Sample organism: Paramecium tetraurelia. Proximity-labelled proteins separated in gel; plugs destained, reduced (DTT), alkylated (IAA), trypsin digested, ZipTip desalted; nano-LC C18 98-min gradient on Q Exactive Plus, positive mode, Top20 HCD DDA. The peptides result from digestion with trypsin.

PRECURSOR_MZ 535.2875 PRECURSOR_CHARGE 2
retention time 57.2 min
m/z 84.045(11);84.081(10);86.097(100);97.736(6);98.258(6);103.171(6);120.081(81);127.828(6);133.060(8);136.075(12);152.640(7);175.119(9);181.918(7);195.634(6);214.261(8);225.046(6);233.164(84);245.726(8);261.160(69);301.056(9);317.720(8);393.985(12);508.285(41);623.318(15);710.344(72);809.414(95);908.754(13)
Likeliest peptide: FLVSN(deam)GYLR
Match confidence: 0.99
Mods: deamidation on N5
Monoisotopic mass: 1068.5604 Da
Mass error: +0.0 ppm
Intensity explained: 81%
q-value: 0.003
Taxon: Paramecium tetraurelia
Fragment annotation:
m/z 84.045(11) "n/a";84.081(10) "n/a";86.097(100) "L/I immonium";97.736(6) "n/a";98.258(6) "n/a";103.171(6) "n/a";120.081(81) "F immonium";127.828(6) "n/a";133.060(8) "n/a";136.075(12) "Y immonium";152.640(7) "n/a";175.119(9) "y(1)";181.918(7) "n/a";195.634(6) "n/a";214.261(8) "n/a";225.046(6) "n/a";233.164(84) "a(2)";245.726(8) "n/a";261.160(69) "b(2)";301.056(9) "n/a";317.720(8) "n/a";393.985(12) "n/a";508.285(41) "y(4)";623.318(15) "y(5)";710.344(72) "y(6)";809.414(95) "y(7)";908.754(13) "n/a"